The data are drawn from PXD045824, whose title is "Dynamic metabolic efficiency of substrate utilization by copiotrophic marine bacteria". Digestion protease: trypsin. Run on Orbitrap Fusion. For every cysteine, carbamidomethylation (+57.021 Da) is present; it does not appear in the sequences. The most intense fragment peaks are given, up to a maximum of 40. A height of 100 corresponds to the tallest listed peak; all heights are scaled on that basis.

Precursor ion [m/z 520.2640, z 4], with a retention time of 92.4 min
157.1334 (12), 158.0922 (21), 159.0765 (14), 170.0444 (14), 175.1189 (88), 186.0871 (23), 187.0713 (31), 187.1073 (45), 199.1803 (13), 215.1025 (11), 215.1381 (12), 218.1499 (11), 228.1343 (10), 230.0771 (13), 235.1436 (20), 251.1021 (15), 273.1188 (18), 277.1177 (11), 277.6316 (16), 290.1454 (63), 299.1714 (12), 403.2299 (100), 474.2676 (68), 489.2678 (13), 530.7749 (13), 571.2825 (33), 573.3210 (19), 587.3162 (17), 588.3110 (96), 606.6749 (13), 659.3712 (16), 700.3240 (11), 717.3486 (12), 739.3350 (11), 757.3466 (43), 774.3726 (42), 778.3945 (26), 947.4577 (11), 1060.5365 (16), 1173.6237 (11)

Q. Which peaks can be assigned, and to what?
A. y1 +R (175.1189), y2 +D (290.1454), y3 +L (403.2299), y4 +A (474.2676), y5 +N (588.3110), y6 +E (717.3486), y7 +G (774.3726), b2 +DN (230.0771), b11 (1173.6237), b11^2 (587.3162), y1-NH3 (158.0922), y2-NH3 (273.1188), y5-NH3 (571.2825), y6-NH3 (700.3240), y7-NH3 (757.3466), int(GE-CO) (159.0765), int(NA) (186.0871), int(GE) (187.0713), int(LGG) (228.1343), int(FE) (277.1177), int(NAL) (299.1714)

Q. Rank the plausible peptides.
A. DNKKFEILGGAMGENALDR
Estimated probability: 99%

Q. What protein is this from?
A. Large ribosomal subunit protein uL10 (rplJ, Q5LMQ3, Ruegeria pomeroyi), residues 99 to 117.

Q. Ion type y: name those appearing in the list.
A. y1, y2, y3, y4, y5, y6 and y7.

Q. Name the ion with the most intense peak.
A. m/z 403.2299 = y3; the last 3 residues (LDR), charge 1+.